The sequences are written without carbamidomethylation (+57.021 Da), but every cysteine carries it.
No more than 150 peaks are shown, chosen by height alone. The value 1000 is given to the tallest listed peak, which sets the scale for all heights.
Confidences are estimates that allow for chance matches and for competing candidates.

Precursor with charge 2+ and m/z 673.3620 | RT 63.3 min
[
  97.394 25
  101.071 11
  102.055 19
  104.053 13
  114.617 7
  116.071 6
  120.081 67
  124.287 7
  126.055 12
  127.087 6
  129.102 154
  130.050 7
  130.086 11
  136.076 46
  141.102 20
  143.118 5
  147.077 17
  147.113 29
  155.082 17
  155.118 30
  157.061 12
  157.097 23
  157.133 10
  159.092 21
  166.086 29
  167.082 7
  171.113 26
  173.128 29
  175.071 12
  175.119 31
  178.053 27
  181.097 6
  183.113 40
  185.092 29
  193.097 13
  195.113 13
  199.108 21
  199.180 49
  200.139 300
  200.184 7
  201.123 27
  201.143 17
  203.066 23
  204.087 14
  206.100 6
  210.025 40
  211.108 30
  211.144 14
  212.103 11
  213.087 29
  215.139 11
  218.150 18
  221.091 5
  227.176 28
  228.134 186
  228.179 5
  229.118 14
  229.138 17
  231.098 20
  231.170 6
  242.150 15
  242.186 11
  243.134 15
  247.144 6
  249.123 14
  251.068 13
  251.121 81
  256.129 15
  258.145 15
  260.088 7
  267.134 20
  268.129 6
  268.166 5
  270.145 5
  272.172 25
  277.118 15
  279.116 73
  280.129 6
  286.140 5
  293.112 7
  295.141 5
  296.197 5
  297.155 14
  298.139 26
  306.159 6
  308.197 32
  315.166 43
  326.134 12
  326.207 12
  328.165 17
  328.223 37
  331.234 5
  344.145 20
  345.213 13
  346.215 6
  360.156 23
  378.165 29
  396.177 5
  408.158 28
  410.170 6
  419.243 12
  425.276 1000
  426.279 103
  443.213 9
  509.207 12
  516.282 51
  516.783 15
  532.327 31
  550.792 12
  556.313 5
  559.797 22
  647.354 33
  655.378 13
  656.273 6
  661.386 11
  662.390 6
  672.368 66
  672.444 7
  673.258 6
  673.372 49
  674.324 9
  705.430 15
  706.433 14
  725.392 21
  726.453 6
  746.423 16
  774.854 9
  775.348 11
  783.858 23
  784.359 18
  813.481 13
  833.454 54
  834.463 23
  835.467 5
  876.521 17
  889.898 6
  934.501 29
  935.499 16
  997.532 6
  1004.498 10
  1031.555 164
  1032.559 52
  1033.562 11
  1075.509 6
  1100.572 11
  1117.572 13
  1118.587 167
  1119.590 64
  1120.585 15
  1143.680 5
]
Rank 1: NISPTSVDLIMR
Chance of being right: 99%
Calculated mass: 1344.7071 Da; Precursor mass error: +1.7 ppm; Species: Porites lobata
Fragment matches: a2 200.139 | b2 228.134 | y10 1118.587 | y9 1031.555 | y10 iso1 1119.590 | y7 833.454 | y9 iso1 1032.559 | y9++ 516.282 | b3 315.166 | y5 647.354 | y4 532.327 | y1 175.119 | b2-NH3 211.108 | y8 934.501 | b3-NH3 298.139 | y7 iso1 834.463 | y10++ 559.797 | b2 iso1 229.138 | a2 iso1 201.143 | y6 746.423 | y8 iso1 935.499 | y10 iso2 1120.585 | y9++ iso1 516.783 | b3-H2O 297.155 | Imm-M 104.053 | y10-H2O++ 550.792 | y3 419.243 | y9 iso2 1033.562 | y10-H2O 1100.572 | y2 306.159 | int SPT-H2O 268.129 | y7 iso2 835.467 | int SPT 286.140

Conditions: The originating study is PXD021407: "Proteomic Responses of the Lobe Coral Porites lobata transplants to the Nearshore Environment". Derived from Porites lobata. Experimental condition: material: coral fragment; extract: host S9 post-mitochondrial protein fraction, tryptic digest. Digestion was done with trypsin. How were the spectra acquired? On Q Exactive, using HCD.